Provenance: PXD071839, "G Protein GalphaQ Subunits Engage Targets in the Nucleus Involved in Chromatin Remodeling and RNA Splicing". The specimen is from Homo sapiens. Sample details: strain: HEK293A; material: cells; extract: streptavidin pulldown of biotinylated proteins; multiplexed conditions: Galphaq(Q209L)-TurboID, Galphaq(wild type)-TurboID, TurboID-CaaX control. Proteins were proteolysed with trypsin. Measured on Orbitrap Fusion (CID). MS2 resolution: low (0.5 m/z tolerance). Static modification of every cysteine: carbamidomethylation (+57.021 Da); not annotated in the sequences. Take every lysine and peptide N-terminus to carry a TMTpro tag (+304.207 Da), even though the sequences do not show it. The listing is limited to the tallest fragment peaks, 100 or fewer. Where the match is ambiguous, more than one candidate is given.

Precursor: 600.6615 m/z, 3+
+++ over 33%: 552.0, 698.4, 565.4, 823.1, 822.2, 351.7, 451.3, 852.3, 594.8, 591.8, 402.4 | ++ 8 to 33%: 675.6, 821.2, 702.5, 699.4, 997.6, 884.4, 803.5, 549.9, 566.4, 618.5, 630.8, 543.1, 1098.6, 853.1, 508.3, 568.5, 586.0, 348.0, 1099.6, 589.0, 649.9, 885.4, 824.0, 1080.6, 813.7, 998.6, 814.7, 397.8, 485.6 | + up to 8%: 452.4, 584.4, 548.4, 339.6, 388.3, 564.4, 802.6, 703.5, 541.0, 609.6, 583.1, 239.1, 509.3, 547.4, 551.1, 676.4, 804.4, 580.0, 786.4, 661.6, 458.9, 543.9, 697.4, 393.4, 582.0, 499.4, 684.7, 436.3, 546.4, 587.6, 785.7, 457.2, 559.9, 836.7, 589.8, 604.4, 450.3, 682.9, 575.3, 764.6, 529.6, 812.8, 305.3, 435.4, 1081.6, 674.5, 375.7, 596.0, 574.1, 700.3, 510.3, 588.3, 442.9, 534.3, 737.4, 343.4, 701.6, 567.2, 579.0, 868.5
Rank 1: MFDWITHNK 0.99
Modifications: only the fixed ones
Elemental formula: C71[13C]14H128N16[15N]4O20S
Error: -3.3 ppm
Explained intensity: 53%
Cleavages seen: 7 of 8
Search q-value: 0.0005
Observed mass: 1798.963 Da
Fragment ions: {"351.7": "y3^2+", "402.4": "y4^2+", "436.3": "b1", "451.3": "y1", "452.4": "y1 13C", "458.9": "y5^2+", "547.4": "y2-H2O", "549.9": "b6^2+", "552.0": "y6^2+", "565.4": "y2", "566.4": "y2 13C", "594.8": "parent-H2O^3+", "618.5": "b7^2+", "675.6": "b8^2+", "682.9": "y8^2+", "698.4": "b3", "699.4": "b3 13C", "702.5": "y3", "703.5": "y3 13C", "803.5": "y4", "804.4": "y4 13C", "884.4": "b4", "885.4": "b4 13C", "997.6": "b5", "998.6": "b5 13C", "1080.6": "b6-H2O", "1081.6": "b6-H2O 13C", "1098.6": "b6", "1099.6": "b6 13C"}